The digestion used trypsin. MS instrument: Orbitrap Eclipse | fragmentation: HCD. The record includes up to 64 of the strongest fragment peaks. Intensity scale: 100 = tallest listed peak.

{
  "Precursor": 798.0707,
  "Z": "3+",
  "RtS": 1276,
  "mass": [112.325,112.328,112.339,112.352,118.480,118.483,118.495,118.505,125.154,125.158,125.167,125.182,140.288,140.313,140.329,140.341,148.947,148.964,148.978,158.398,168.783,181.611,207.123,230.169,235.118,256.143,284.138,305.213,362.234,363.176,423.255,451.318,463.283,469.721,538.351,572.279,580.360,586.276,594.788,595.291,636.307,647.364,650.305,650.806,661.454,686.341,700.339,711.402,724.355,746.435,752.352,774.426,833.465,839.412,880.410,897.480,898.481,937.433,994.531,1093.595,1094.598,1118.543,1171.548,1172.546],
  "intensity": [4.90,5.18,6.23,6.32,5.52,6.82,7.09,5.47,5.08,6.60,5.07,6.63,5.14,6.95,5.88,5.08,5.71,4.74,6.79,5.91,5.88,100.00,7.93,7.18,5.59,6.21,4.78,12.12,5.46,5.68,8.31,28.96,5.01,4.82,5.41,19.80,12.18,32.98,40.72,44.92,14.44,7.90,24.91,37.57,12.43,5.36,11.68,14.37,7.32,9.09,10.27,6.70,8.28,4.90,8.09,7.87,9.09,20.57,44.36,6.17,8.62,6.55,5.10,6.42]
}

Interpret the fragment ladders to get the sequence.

The precursor is at m/z 798.0707, its charge is 3+, and its neutral mass is 2391.190 Da.

Start at 19.018 (water plus a proton) and follow the y series from the C-terminus:
y1 451.318: +432.300 = K(+304.21)
y2 580.360: +129.042 = E
y3 711.402: +131.042 = M
y4 897.480: +186.078 = W
y5 994.531: +97.051 = P
y6 1093.595: +99.064 = V
From the final y ion to the whole peptide (MH+): 1298.60 = a gap (residues unknown)

b ladder as read from the N-terminus, with a proton (1.007) as the base:
b1 362.234: +361.227 = G with the terminal +304.21
b2 463.283: +101.049 = T
b4 752.352: +289.069 = a gap (could be C(+57.02) + E, in either order)
b5 880.410: +128.058 = Q
b6 937.433: +57.023 = G
b8 1171.548: +234.115 = a gap (could be A + Y, or F + S, or H + P, in either order)

Across the two ladders, b 1171.548 to the complement of y 1093.595: 128.06 = Q

These singly charged ions give only part of the sequence: (tmtpro)-GT[289.069 Da]QG[234.115 Da]QVPWMEK(tmtpro).

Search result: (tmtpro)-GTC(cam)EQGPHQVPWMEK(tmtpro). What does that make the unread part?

The gap of 289.069 is C(cam)E, calculated 289.073.
The gap of 234.115 is PH, calculated 234.112.
The peptide's calculated mass is 2391.196 Da.

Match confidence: 99%
Ions assigned:
ion	m/z
cleaved tag	305.213
b1	362.234
int. PHQ	363.176
y1	451.318
b2	463.283
y2	580.360
b8++	586.276
b9++	650.305
b9++ isotope	650.806
y3	711.402
a4	724.355
b4	752.352
b5	880.410
y4	897.480
b6	937.433
y5	994.531
y6	1093.595
b8	1171.548
b8 isotope	1172.546